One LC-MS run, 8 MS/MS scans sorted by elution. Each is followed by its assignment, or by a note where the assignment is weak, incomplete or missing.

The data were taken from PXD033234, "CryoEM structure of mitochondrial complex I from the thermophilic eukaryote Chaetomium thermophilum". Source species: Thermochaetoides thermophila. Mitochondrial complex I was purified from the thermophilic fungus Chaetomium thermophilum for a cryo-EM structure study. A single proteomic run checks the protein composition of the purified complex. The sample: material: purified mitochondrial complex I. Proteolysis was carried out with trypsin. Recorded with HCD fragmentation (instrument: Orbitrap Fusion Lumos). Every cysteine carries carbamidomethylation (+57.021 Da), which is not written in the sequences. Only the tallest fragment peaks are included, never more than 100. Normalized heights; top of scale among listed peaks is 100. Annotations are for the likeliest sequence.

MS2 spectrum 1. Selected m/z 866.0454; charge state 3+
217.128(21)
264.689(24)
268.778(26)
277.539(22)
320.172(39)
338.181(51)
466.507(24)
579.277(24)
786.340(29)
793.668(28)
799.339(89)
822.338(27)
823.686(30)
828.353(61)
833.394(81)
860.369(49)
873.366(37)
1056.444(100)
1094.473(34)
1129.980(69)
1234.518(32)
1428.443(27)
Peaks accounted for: {"y7": 833.394, "y9": 1094.473, "y17(2+)": 1056.444, "y18(2+)": 1129.980, "y19(3+)": 799.339, "y20(3+)": 828.353, "b3": 338.181, "b9(2+)": 579.277, "b3-18": 320.172, "b14-18(2+)": 873.366, "parent-17(3+)": 860.369}
Sequences that fit:
* LSHFYRHESCGQCTPCREGSK (0.90)

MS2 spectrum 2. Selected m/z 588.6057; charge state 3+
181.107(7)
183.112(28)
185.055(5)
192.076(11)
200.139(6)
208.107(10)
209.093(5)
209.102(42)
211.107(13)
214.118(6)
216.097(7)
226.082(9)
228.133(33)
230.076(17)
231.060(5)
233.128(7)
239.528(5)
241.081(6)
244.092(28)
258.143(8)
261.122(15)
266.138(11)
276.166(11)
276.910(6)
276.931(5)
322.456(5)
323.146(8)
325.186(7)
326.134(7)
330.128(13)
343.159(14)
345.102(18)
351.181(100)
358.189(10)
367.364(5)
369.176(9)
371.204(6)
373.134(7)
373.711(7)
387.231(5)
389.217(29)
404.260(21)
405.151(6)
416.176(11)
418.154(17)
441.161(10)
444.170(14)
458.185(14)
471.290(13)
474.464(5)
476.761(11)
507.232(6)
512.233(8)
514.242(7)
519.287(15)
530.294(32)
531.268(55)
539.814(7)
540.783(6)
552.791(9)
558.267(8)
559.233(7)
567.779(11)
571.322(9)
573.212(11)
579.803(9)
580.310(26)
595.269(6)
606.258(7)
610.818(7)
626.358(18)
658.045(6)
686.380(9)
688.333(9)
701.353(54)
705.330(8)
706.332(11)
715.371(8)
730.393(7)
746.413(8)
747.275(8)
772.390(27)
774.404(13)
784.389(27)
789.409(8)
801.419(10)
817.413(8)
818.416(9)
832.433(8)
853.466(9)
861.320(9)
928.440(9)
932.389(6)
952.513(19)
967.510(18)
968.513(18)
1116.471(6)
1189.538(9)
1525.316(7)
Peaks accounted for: -
Sequences that fit: no peptide assigned

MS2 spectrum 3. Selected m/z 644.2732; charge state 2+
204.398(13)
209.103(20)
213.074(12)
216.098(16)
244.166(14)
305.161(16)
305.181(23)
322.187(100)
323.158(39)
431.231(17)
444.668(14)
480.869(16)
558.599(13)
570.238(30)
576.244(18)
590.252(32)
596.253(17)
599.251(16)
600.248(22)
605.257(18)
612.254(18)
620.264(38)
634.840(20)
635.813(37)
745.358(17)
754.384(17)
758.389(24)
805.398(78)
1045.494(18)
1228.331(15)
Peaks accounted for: -
Sequences that fit: unknown

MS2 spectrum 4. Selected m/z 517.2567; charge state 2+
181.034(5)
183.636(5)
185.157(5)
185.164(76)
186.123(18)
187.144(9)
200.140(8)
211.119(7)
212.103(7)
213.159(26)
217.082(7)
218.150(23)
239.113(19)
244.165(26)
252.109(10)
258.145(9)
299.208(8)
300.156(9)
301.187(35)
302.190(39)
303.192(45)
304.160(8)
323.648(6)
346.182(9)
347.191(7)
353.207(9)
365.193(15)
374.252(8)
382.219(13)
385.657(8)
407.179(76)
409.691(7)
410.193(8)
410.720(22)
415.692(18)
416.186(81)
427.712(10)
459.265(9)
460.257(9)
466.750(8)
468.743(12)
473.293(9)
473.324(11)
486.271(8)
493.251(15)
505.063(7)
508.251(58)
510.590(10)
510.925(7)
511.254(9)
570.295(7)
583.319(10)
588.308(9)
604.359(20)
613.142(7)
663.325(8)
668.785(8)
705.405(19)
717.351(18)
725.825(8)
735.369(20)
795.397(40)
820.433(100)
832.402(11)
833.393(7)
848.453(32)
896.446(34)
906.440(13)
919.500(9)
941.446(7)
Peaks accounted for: -
Sequences that fit: unidentified

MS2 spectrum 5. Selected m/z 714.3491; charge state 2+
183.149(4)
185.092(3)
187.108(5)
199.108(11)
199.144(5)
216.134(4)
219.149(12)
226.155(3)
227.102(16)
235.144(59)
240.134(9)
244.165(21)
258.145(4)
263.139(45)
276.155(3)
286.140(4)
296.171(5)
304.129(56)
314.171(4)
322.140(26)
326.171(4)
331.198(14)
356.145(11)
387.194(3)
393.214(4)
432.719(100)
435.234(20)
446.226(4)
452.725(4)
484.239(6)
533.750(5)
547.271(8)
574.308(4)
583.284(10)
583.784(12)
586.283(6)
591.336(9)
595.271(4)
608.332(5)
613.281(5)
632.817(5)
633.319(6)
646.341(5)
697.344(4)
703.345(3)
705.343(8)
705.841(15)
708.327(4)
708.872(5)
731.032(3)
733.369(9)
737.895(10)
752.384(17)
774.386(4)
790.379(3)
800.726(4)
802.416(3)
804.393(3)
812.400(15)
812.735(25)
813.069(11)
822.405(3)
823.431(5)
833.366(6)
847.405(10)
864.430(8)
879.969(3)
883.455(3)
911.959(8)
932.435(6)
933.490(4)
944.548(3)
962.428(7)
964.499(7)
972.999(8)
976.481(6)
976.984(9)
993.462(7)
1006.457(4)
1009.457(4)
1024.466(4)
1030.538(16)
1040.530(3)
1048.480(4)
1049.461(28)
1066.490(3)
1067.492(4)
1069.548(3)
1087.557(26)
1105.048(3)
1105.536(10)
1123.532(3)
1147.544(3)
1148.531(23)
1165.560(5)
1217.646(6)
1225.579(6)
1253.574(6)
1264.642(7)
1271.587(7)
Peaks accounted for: -
Sequences that fit: none found

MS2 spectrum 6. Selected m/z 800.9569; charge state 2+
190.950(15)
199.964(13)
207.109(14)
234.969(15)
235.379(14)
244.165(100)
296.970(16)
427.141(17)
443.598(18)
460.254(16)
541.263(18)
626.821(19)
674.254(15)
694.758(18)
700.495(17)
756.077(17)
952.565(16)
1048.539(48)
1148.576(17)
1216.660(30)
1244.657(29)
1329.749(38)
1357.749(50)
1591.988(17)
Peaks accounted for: {"y2": 244.165, "b9(2+)": 460.254, "b10": 1048.539, "b12": 1244.657, "b13": 1357.749, "a12": 1216.660, "a13": 1329.749}
Sequences that fit:
* [Acetyl]-ADRPVPAAVEPVLPK (0.50)

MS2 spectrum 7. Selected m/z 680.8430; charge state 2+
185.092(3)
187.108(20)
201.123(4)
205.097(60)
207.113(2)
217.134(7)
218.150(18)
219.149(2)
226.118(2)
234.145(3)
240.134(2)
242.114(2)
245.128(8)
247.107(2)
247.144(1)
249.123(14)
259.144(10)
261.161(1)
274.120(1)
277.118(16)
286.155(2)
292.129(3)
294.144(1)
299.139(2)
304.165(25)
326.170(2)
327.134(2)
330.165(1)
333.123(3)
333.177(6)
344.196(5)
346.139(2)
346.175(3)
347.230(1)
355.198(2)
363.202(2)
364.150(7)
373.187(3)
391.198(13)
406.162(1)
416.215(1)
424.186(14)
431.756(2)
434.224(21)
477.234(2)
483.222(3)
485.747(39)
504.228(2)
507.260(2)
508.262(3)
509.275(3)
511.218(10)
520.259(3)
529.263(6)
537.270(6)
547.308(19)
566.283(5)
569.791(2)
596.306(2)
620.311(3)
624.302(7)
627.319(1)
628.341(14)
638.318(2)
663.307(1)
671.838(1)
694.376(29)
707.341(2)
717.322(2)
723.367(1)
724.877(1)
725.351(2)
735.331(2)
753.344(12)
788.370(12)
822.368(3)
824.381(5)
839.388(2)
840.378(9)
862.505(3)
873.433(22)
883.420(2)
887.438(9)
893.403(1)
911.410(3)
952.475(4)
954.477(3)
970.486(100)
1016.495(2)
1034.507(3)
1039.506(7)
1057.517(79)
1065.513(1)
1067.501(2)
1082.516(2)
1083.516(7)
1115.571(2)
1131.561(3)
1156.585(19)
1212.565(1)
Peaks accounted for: -
Sequences that fit: unassigned

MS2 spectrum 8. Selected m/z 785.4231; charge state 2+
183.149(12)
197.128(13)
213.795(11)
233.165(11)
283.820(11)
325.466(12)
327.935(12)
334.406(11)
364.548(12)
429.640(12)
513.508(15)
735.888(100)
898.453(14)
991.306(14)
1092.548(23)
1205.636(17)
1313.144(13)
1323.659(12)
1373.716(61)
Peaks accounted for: -
Sequences that fit: not identified